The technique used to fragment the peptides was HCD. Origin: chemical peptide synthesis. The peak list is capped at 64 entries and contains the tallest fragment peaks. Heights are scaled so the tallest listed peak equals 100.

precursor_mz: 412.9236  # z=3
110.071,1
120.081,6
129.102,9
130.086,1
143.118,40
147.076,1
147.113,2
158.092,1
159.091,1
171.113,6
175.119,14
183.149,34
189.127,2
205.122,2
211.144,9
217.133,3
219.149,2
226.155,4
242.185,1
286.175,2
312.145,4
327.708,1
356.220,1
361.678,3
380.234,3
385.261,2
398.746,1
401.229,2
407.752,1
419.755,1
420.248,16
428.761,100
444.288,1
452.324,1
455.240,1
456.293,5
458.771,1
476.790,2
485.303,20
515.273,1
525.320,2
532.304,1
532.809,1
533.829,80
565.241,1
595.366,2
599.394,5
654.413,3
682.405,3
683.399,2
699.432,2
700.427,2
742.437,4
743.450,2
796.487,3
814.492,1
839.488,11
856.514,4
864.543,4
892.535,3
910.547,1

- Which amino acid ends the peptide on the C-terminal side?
  R (arginine).

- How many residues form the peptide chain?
  11 residues long.

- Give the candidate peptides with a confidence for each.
  GLPLPFRAPIR - secure, 99%

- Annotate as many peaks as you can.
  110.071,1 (n/a)
120.081,6 (F immonium)
129.102,9 (n/a)
130.086,1 (n/a)
143.118,40 (a2)
147.076,1 (n/a)
147.113,2 (n/a)
158.092,1 (y1-NH3)
159.091,1 (n/a)
171.113,6 (b2)
175.119,14 (y1)
183.149,34 (int. LP-CO)
189.127,2 (n/a)
205.122,2 (n/a)
211.144,9 (int. LP)
217.133,3 (n/a)
219.149,2 (n/a)
226.155,4 (n/a)
242.185,1 (n/a)
286.175,2 (n/a)
312.145,4 (n/a)
327.708,1 (n/a)
356.220,1 (y9^3)
361.678,3 (n/a)
380.234,3 (y6^2)
385.261,2 (n/a)
398.746,1 (n/a)
401.229,2 (int. PFR)
407.752,1 (n/a)
419.755,1 (n/a)
420.248,16 (y7-NH3^2)
428.761,100 (y7^2)
444.288,1 (n/a)
452.324,1 (n/a)
455.240,1 (n/a)
456.293,5 (y4)
458.771,1 (n/a)
476.790,2 (y8-NH3^2)
485.303,20 (y8^2)
515.273,1 (n/a)
525.320,2 (y9-NH3^2)
532.304,1 (n/a)
532.809,1 (n/a)
533.829,80 (y9^2)
565.241,1 (n/a)
595.366,2 (y5-NH3)
599.394,5 (n/a)
654.413,3 (n/a)
682.405,3 (int. PLPFRA)
683.399,2 (n/a)
699.432,2 (n/a)
700.427,2 (n/a)
742.437,4 (y6-NH3)
743.450,2 (n/a)
796.487,3 (n/a)
814.492,1 (n/a)
839.488,11 (y7-NH3)
856.514,4 (y7)
864.543,4 (n/a)
892.535,3 (n/a)
910.547,1 (n/a)